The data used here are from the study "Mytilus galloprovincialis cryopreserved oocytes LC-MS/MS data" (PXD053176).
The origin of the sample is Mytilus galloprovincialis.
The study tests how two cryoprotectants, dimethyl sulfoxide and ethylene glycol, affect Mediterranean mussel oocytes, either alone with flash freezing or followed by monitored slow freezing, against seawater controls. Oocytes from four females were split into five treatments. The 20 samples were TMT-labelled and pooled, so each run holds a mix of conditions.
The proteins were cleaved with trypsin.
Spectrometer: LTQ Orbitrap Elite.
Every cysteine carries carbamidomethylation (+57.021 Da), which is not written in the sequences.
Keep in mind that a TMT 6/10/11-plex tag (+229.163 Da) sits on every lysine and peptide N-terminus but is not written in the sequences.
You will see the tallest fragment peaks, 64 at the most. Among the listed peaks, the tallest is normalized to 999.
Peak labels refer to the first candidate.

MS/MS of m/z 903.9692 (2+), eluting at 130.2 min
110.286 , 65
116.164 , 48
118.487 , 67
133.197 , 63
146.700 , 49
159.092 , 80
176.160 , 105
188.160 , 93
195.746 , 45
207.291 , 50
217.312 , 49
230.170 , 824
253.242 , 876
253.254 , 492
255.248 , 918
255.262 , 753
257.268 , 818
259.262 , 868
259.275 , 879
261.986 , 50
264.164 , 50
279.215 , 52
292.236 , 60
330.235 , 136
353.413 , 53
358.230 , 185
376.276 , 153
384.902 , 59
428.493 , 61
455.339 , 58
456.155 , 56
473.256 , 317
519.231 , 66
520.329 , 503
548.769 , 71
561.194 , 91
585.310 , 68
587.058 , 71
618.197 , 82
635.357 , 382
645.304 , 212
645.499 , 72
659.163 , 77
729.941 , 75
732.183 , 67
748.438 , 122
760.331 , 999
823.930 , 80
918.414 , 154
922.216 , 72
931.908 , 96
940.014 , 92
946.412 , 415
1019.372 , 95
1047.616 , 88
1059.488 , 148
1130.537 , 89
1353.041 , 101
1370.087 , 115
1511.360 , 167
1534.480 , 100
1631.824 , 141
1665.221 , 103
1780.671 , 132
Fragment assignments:
ion	m/z
y_1+ +K	376.276
y_3+ +GS	520.329
y_4+ +N[+0.9840]	635.357
y_5+ +L	748.438
b_1+ +Q	358.230
b_2+ +D	473.256
b_4+ +GD	645.304
b_5+ +D	760.331
b_6+ +W	946.412
b_7+ +I	1059.488
a_1+	330.235
a_6+	918.414
W immonium	159.092
whole tag	230.170
Best hit: QDGDDWILN[+0.9840]GSK, probability 99%
Modifications: deamidation on N9; Monoisotopic mass: 1805.9201 Da; Error: +2.1 ppm; Cleavages seen: 9 of 11; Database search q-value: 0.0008; Protein's organism: Mytilus galloprovincialis; Stretches of unproven order: G3-D4, G10-S11